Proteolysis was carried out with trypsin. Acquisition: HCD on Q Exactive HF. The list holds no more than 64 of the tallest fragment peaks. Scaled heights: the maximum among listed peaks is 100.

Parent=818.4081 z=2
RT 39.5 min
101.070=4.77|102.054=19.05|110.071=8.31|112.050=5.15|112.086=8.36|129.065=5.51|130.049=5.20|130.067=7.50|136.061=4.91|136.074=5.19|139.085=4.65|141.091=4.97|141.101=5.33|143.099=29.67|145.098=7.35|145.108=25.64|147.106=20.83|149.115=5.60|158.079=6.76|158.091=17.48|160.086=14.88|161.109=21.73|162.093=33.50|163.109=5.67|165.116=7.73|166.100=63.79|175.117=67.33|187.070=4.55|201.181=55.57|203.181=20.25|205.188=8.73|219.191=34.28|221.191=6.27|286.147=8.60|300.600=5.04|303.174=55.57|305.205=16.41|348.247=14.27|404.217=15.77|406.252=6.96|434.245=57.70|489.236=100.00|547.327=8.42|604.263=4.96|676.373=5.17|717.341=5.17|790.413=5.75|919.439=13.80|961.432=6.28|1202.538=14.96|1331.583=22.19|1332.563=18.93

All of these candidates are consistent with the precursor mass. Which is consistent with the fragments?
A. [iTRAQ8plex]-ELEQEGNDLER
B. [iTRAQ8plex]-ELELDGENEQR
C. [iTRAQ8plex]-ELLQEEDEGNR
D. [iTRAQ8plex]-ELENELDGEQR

D, [iTRAQ8plex]-ELENELDGEQR. Matched ions (b and y): 2 for A, 3 for B, 1 for C and 7 for D.

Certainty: 99%
Explained peaks: 101.070 imm Q, 102.054 imm E, 112.086 imm R-NH3, 158.091 y_1-NH3+, 175.117 y_1+, 286.147 y_2-NH3+, 303.174 y_2+, 406.252 a_1+, 434.245 b_1+, 489.236 y_4+, 547.327 b_2+, 604.263 y_5+, 676.373 b_3+, 717.341 y_6+, 790.413 b_4+, 1202.538 y_10+